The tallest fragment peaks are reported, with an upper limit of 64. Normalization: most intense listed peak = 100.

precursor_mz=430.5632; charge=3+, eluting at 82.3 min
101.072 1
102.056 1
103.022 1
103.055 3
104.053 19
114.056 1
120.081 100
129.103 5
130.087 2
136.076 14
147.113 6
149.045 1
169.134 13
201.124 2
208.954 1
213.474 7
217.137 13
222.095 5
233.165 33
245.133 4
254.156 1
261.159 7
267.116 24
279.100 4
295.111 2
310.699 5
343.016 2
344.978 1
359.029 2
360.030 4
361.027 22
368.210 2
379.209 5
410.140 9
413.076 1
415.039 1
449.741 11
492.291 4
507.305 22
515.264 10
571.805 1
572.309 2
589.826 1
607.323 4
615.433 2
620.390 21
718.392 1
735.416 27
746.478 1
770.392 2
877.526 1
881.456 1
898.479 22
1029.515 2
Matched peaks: 147.113 y1+ +K, 507.305 y4+ +GFR, 254.156 y4++, 620.390 y5+ +L, 310.699 y5++, 735.416 y6+ +D, 368.210 y6++, 898.479 y7+ +Y, 449.741 y7++, 1029.515 y8+ +M, 515.264 y8++, 571.805 y9++ +L, 261.159 b2+ +FL, 129.103 y1-H2O+, 130.087 y1-NH3+, 718.392 y6-NH3+, 881.456 y7-NH3+, 233.165 a2+, 217.137 internal LM-CO, 245.133 internal LM, 267.116 internal MY-CO, 279.100 internal YD, 295.111 internal MY, 410.140 internal MYD, 104.053 imm. M, 120.081 imm. F, 136.076 imm. Y, 572.309 y9++ M+1
Leading candidate: FLMYDLGFRK
Estimated confidence: 99%
Alternative assignments: none close
Mods: none
Molecular formula: C62H92N14O14S
Calculated mass: 1288.6638 Da
Error: +3.1 ppm
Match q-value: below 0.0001
Source protein: TBC1 domain family member 4 (Tbc1d4, Q8BYJ6)
Species: Mus musculus
Precursor neutral mass: 1288.668 Da

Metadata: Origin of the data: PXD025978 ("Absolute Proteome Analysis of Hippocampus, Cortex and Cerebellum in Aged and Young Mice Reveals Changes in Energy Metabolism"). The biological material was derived from Mus musculus. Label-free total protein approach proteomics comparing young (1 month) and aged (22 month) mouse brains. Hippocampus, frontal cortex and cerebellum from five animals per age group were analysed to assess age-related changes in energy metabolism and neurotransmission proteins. Sample details: strain: C57BL/10J; extract: SDS lysate, MED FASP LysC and trypsin digest. Peptides were produced with trypsin as the protease. Acquisition: HCD on Q Exactive HF.